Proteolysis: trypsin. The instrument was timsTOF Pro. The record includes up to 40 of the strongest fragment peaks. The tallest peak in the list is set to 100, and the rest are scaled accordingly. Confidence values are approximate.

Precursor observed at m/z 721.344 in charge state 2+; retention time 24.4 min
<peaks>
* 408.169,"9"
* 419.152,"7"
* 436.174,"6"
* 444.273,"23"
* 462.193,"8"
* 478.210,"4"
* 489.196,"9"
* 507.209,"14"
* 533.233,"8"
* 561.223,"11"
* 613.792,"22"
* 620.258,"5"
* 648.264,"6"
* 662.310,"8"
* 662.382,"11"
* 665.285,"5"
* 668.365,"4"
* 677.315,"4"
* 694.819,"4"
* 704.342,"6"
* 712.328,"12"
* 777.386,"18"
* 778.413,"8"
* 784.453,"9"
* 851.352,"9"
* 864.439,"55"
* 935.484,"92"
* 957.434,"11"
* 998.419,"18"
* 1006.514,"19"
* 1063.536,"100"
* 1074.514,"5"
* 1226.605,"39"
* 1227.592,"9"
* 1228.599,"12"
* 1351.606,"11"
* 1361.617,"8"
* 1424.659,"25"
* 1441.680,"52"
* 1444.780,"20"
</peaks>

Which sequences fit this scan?
TNYGAASDAFPISK
Est. probability: 99%

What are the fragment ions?
1063.536 is y11; 935.484 is y9; 864.439 is y8; 1441.680 is precursor; 1226.605 is y12; 444.273 is y4; 613.792 is y12++; 1006.514 is y10; 998.419 is b10; 507.209 is b5; 712.328 is precursor-H2O++; 662.382 is y6; 561.223 is b6-NH3; 851.352 is b9; 662.310 is y13-NH3++; 419.152 is b4-NH3; 648.264 is b7-NH3; 436.174 is b4; 665.285 is b7

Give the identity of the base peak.
Assignment for m/z 1063.536: y11, i.e. the last 11 residues (GAASDAFPISK), charge 1+.

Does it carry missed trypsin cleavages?
None.